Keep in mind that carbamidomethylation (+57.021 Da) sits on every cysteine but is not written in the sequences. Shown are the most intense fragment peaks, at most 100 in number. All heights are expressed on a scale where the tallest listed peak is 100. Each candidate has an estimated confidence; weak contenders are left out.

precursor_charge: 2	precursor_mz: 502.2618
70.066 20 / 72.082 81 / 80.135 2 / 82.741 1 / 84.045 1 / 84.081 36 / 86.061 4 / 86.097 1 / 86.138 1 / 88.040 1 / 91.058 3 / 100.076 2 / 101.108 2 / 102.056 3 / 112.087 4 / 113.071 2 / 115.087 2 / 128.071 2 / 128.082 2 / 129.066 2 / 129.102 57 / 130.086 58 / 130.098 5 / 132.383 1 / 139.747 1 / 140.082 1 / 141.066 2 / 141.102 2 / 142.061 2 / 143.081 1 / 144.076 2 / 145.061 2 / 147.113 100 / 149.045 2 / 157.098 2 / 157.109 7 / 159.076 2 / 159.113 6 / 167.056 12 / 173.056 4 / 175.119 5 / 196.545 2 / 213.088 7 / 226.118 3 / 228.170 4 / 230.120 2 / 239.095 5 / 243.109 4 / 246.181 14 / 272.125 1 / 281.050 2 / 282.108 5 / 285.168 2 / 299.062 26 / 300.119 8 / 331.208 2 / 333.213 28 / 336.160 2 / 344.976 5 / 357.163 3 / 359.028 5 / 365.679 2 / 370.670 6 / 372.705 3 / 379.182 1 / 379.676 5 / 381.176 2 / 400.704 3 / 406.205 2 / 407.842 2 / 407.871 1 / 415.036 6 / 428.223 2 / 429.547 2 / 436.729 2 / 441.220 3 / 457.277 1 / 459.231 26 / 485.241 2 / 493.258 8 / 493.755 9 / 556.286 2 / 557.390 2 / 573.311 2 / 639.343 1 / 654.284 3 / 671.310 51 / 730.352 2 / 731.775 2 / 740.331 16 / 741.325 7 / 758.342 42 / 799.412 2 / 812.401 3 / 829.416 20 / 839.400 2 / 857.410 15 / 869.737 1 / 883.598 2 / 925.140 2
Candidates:
  RQSSPDSVK (near certain)
Elemental formula: C40H70N14O16; Backbone bonds with an ion: 6 of 8; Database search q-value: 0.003; Taxon: Homo sapiens; Precursor neutral mass: 1002.509 Da; Specificity: one end was not made by the enzyme
Fragment annotation:
| m/z | ion |
|---|---|
| 147.113 | y1 |
| 246.181 | y2 |
| 333.213 | y3 |
| 285.168 | b2 |
| 459.231 | b4 |
| 230.120 | b4^2+ |
| 556.286 | b5 |
| 671.310 | b6 |
| 336.160 | b6^2+ |
| 758.342 | b7 |
| 379.676 | b7^2+ |
| 857.410 | b8 |
| 129.102 | y1-18 |
| 130.086 | y1-17 |
| 228.170 | y2-18 |
| 441.220 | b4-18 |
| 654.284 | b6-17 |
| 740.331 | b7-18 |
| 370.670 | b7-18^2+ |
| 839.400 | b8-18 |
| 730.352 | a7 |
| 829.416 | a8 |
| 493.258 | precursor-18^2+ |
| 213.088 | PD internal |
| 272.125 | SSP internal |
| 282.108 | SPD-18 internal |
| 300.119 | SPD internal |
| 70.066 | immonium P |
| 72.082 | immonium V |
| 84.045 | immonium Q-17 |
| 84.081 | immonium K-17 |
| 88.040 | immonium D |
| 101.108 | immonium K |
| 112.087 | immonium R-17 |
| 493.755 | precursor-18^2+ isotope |

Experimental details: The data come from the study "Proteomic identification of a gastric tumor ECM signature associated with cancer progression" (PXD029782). The biological source of the sample is Homo sapiens. Experimental condition: material: normal distant gastric mucosa ECM (decellularized); clinical group: gastric adenocarcinoma patient. The proteins had been digested by trypsin. MS instrument: Q Exactive | fragmentation: HCD.